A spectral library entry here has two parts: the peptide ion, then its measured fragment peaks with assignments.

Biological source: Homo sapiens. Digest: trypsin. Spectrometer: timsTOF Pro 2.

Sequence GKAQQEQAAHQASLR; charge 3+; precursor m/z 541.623
158.239 4
188.887 4
282.132 3
311.165 7
396.165 4
398.911 3
419.970 6
427.229 6 y8(2+)
466.395 3
480.259 4
497.259 4
520.257 4
535.941 13 precursor-NH3(3+)
547.330 3
555.255 3
555.810 4
557.291 7 y5-NH3
574.331 24 y5
590.280 7
598.327 7
632.800 6
656.293 4
659.818 4 b13-NH3(2+)
669.379 4
695.356 3
701.841 5
711.377 22 y6
763.919 8
766.399 3
782.424 14 y7
784.426 6
812.406 7
850.402 3
853.457 9 y8
856.345 4
966.470 3
981.538 4 y9
984.447 28
1083.570 8
1111.557 3
1169.570 24
1220.586 9 y11-H2O
1238.615 6 y11
1240.618 9
1280.590 17
1282.606 21
1297.637 16
1330.634 8
1349.682 6 y12-NH3
1350.685 9 y12-NH3 M+1
1366.693 17 y12
1375.658 9
1393.666 12
1404.714 10
1410.700 72
1437.705 69 y13
1480.786 5
1506.740 5
1523.802 28
1538.754 4
1588.841 5
1606.806 10
1622.836 100
2049.044 8
Estimated probability: 90%

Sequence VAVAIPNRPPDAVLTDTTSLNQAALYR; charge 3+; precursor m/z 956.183
338.206 3
341.217 9 b4
355.232 5 internal AVAI
451.262 4 y3
454.301 10 b5
601.332 2 b12(2+)
721.395 7 y6
744.876 2
758.423 3
783.909 3 y14(2+)
822.506 2
835.441 18 y7
841.389 3
842.484 3
846.400 5
848.442 3
866.473 3
884.478 3
887.478 2
916.490 6 b18(2+)
945.520 3
949.526 5
951.200 3
951.475 5
960.505 8
1002.476 2
1010.691 2
1035.552 11 y9
1038.561 2
1038.968 2
1110.090 3
1137.605 5 b22(2+)
1153.897 2
1173.112 4 b23(2+)
1173.630 3
1187.674 4
1200.640 2
1207.120 16 y22(2+)
1208.618 4 b24(2+)
1237.643 6 y11
1264.176 9
1264.655 3
1300.720 7 b13
1413.804 4 b14
1453.709 6 y13
1813.968 5 b18-H2O
2015.115 4
2028.965 3
2121.110 3
2353.203 4
2395.228 8 y22-H2O
2412.218 3
2413.232 100 y22
2482.191 7
2597.360 12 y24
2599.356 8
2602.215 2
2603.223 14
2692.422 3 b26
2697.437 3
2749.334 4
2767.541 3
2863.387 9
2866.499 14
Estimated probability: 99%

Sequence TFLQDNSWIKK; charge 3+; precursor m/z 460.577
274.116 8
275.216 8
284.193 9
357.179 20 internal LQD
373.112 8
379.706 10 y6-NH3(2+)
388.298 11 y3
428.182 14
433.534 11
433.972 7
443.744 15
446.201 11
455.225 7
485.181 32
498.242 10
499.827 7
501.750 20
505.207 8
507.761 8
522.299 8
548.795 19
552.276 8
558.252 10
562.285 8
566.814 27
568.217 8
571.304 11
574.371 22 y4
575.294 7
576.830 10
602.298 10
604.269 7
608.312 8 b10-H2O(2+)
653.333 10
656.846 10
661.391 9 y5
668.349 7
672.367 7
673.880 7
726.320 11
745.333 14
765.404 9
775.454 30 y6
776.542 7
857.404 11
873.485 16
890.466 100 y7
891.583 11
956.493 10
968.466 11
983.531 38
984.513 10
987.495 7
998.578 15
1000.510 35 y8-H2O
1001.491 12 y8-NH3
1019.520 28
1113.602 18 y9-H2O
1131.617 68 y9
1134.595 7
1171.452 12
1229.671 8
1278.684 27 y10
1332.681 16
Estimated probability: 99%

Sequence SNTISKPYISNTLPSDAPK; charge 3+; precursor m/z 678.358
307.659 9 y6(2+)
371.173 19
374.206 8 internal PYI
421.741 7
485.266 8
604.293 8
606.303 8
611.325 7 y17(3+)
614.310 100 y6
627.312 8
631.329 8 b6
649.480 8
668.336 19
686.392 7
692.366 7
695.323 9
702.879 16
727.389 26 y7
755.847 19
757.397 9 y14-NH3(2+)
765.901 7 y14(2+)
801.411 7
809.390 17
828.442 20 y8
830.441 8
859.397 8
867.446 11
873.460 31 b8-H2O
891.445 12 b8
891.589 9
908.489 7
915.700 10
942.497 13 y9
977.582 7
1002.511 11
1004.545 8 b9
1005.554 17
1012.481 15 y10-NH3
1029.512 19 y10
1074.573 7
1083.566 11
1115.592 10
1116.595 12
1120.580 7
1143.584 7
1306.685 16 b12
1402.748 13 y13
1444.722 13
1508.692 9
1621.766 29
1691.830 22
1730.923 25 y16
1753.867 13
1805.845 25
1831.989 30 y17
1850.847 18
1911.903 9
1932.971 19
1997.935 35
2015.046 15
2036.901 42
2257.184 13
2289.225 9
2601.242 14
Estimated probability: 99%